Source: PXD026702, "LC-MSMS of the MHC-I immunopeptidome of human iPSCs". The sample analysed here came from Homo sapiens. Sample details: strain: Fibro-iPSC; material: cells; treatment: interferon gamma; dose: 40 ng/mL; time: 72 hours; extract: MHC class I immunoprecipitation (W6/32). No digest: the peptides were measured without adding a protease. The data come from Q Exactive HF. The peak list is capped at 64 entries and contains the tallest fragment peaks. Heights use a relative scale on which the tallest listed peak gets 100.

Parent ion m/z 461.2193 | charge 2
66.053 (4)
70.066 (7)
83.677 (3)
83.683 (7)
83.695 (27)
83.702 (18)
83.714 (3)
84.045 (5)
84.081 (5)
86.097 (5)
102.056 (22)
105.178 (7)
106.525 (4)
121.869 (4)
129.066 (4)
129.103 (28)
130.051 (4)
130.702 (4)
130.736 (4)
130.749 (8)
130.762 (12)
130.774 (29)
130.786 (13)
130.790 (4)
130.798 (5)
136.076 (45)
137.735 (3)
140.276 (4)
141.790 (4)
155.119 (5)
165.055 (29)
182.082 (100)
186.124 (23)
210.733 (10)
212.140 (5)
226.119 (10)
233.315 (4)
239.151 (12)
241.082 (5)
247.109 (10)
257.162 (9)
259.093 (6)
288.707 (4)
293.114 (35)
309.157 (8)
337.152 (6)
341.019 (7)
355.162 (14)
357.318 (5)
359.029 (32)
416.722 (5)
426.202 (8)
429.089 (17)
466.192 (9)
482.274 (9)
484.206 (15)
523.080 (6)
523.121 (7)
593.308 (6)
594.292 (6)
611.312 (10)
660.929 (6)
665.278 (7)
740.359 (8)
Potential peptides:
  GKAPGAEEY: 0.55
  QKPQEEY: 0.45
Different peptides fit this precursor.
Peaks accounted for (first sequence):
immonium P	70.07
immonium E-H2O	84.05
immonium K-NH3	84.08
immonium E	102.06
immonium Y	136.08
y1	182.08
b2	186.12
internal APG	226.12
b3-H2O	239.15
b3	257.16
y2-H2O	293.11
internal PGAE	355.16
b6	482.27
internal PGAEE	484.21
b7-H2O	593.31
b7-NH3	594.29
b7	611.31
y6	665.28
b8	740.36